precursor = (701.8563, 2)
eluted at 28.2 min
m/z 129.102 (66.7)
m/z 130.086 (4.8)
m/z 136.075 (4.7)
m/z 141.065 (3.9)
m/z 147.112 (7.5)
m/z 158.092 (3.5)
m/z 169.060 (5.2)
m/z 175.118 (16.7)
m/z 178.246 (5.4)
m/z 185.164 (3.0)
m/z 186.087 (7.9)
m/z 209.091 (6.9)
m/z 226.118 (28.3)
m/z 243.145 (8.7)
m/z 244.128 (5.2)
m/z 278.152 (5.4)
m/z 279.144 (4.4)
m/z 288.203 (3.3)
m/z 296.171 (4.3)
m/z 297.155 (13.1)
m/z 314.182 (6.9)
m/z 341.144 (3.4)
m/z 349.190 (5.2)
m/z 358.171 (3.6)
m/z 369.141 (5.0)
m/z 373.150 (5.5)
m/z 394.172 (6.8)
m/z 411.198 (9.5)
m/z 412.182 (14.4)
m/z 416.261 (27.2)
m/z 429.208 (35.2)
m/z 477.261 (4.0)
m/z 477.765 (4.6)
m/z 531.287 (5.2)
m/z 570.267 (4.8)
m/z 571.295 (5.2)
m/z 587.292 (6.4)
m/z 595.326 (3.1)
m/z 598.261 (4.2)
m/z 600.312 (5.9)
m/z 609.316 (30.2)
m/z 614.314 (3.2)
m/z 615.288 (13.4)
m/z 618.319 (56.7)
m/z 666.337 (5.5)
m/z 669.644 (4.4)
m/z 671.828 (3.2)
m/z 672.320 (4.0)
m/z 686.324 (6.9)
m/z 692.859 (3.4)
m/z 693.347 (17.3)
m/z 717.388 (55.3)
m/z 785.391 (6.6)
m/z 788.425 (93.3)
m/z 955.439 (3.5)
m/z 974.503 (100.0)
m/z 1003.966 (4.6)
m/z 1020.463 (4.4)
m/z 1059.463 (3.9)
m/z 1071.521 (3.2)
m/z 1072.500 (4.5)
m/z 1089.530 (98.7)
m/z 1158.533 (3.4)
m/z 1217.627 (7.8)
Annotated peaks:
158.092 a2
169.060 b2-NH3
175.118 y1
186.087 b2
243.145 int NK
244.128 int KD
288.203 y2
296.171 b3-H2O
297.155 b3-NH3
314.182 b3
358.171 int NKD
373.150 int DWA
411.198 b4-H2O
412.182 b4-NH3
416.261 y3
429.208 b4
531.287 y4
587.292 a5
598.261 b5-NH3
600.312 y5-H2O
609.316 y10²⁺
615.288 b5
618.319 y5
666.337 y11²⁺
686.324 b6
693.347 prec-NH3²⁺
717.388 y6
785.391 b7
788.425 y7
974.503 y8
1071.521 y9-H2O
1072.500 y9-NH3
1089.530 y9
1217.627 y10
Best match: ANKDWAVSDQIR - near certain, 99%
Mods: none | Formula: C60H95N19O20 | Explained intensity: 76% | Bonds covered: 11 of 11 | Neutral mass: 1401.698 Da | Order taken from the database: none

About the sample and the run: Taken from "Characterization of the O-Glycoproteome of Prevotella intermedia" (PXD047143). Source species: Prevotella intermedia ATCC 25611 = DSM 20706. Conditions of this sample: strain: ATCC 25611. Protease for the digest: trypsin. Acquisition instrument: Orbitrap Fusion Lumos.